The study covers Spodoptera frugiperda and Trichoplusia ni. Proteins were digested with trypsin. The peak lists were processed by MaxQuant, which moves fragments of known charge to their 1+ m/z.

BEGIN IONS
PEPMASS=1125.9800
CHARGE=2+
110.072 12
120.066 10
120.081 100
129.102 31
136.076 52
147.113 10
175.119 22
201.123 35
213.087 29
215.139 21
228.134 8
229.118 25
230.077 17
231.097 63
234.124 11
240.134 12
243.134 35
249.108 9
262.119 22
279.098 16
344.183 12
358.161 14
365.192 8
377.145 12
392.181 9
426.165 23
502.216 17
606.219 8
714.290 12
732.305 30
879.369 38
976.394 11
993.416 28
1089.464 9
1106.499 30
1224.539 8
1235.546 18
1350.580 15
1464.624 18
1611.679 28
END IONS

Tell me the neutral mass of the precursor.
The value is 2249.945 Da, the product of (m/z − 1.00728) and 2.

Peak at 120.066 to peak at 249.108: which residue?
The peaks are 129.042 apart, matching glutamate (E) with residue mass 129.043.

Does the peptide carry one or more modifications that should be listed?
No, there is none to report.

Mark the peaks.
{"120.066": "y1", "120.081": "imm(F)", "136.076": "imm(Y)", "201.123": "internal DL-28", "215.139": "internal LE-28", "228.134": "internal NL", "229.118": "internal DL", "230.077": "internal DN", "231.097": "y2-18", "234.124": "internal FN-28", "240.134": "b2-18", "243.134": "internal LE", "249.108": "y2", "262.119": "internal FN", "279.098": "internal YD", "344.183": "y3-18", "358.161": "internal LED", "377.145": "internal DNF", "392.181": "internal YDL", "426.165": "internal FYD", "502.216": "b4", "714.290": "b6-18", "732.305": "b6", "879.369": "b7", "976.394": "b8-17", "993.416": "b8", "1089.464": "b9-17", "1106.499": "b9", "1235.546": "b10", "1350.580": "b11", "1464.624": "b12", "1611.679": "b13"}

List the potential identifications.
1. KEEDTEFNLEDNFYDLET 99%

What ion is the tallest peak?
m/z 120.081 is identified as imm(F), representing the immonium ion of phenylalanine.

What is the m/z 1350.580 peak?
m/z 1350.580 is due to b11, that is, the first 11 residues (KEEDTEFNLED), charge 1+.

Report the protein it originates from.
SFRICE_000732 (SFRICE_000732, A0A2H1WIP7, Spodoptera frugiperda), residues 1199 to 1216 (other genes whose proteins hold it: 1).

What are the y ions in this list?
y1 and y2.